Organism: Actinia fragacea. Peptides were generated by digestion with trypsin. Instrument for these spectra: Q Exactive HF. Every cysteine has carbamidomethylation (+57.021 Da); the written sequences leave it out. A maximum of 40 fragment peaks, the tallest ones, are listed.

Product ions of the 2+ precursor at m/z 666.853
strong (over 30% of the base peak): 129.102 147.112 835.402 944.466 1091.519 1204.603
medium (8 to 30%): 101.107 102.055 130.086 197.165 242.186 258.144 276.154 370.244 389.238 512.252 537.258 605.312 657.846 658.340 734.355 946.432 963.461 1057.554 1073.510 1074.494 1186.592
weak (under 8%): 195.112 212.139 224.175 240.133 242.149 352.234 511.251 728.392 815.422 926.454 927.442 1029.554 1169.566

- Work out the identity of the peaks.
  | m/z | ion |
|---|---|
| 147.112 | y1 |
| 276.154 | y2 |
| 389.238 | y3 |
| 605.312 | y5 |
| 734.355 | y6 |
| 835.402 | y7 |
| 963.461 | y8 |
| 1091.519 | y9 |
| 1204.603 | y10 |
| 242.186 | b2 |
| 370.244 | b3 |
| 728.392 | b6 |
| 815.422 | b7 |
| 944.466 | b8 |
| 1057.554 | b9 |
| 1186.592 | b10 |
| 129.102 | y1-H2O |
| 130.086 | y1-NH3 |
| 258.144 | y2-H2O |
| 946.432 | y8-NH3 |
| 1073.510 | y9-H2O |
| 1074.494 | y9-NH3 |
| 537.258 | y9-H2O++ |
| 224.175 | b2-H2O |
| 352.234 | b3-H2O |
| 926.454 | b8-H2O |
| 927.442 | b8-NH3 |
| 1169.566 | b10-NH3 |
| 101.107 | a1 |
| 1029.554 | a9 |
| 657.846 | p-H2O++ |
| 658.340 | p-NH3++ |
| 242.149 | int(LQ) |
| 102.055 | imm E |

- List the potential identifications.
  KLQQTESELEK
Confidence: very high, 99%

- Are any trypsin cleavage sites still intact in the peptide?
  Count: 1. Location: after K1.